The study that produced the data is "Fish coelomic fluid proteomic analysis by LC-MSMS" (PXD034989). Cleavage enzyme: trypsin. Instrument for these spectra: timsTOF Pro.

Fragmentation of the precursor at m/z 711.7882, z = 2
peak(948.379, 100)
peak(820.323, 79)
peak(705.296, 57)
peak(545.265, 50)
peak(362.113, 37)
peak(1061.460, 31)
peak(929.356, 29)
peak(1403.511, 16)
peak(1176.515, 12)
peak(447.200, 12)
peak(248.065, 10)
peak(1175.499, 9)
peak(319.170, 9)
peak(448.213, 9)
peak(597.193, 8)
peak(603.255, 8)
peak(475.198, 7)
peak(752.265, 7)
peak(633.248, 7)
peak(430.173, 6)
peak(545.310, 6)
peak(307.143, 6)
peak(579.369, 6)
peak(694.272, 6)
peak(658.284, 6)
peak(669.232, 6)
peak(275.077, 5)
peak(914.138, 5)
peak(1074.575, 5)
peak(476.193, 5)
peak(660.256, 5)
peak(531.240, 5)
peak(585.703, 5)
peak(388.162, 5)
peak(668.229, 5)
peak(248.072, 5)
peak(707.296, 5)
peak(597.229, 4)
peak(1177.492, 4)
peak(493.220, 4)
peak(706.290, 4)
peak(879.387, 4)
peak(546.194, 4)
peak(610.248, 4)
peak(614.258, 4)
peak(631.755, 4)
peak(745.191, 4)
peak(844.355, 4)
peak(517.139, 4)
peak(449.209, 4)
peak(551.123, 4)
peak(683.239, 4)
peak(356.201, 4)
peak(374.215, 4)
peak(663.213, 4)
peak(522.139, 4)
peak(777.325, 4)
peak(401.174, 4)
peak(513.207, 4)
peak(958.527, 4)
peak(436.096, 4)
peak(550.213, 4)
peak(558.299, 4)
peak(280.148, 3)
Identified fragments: 319.170 y3 +GSR; 448.213 y4 +E; 545.265 y5 +P; 705.296 y6 +C[Carbamidomethyl]; 820.323 y7 +D; 948.379 y8 +Q; 1061.460 y9 +I; 531.240 y9^2+; 1175.499 y10 +N; 248.072 b2 +SC[Carbamidomethyl]; 362.113 b3 +N; 475.198 b4 +I; 603.255 b5 +Q; 447.200 a4; 388.162 C[Carbamidomethyl]NI internal
First choice: SC[Carbamidomethyl]NIQDC[Carbamidomethyl]PEGSR
Est. probability: 99%
Also possible: none close
Modified residues: carbamidomethylation on C2 and carbamidomethylation on C7 | Elemental formula: C53H87N19O23S2 | Precursor mass error: -3.2 ppm | Explained intensity: 60% | Cleavages seen: 8 of 11 | Precursor neutral mass: 1421.562 Da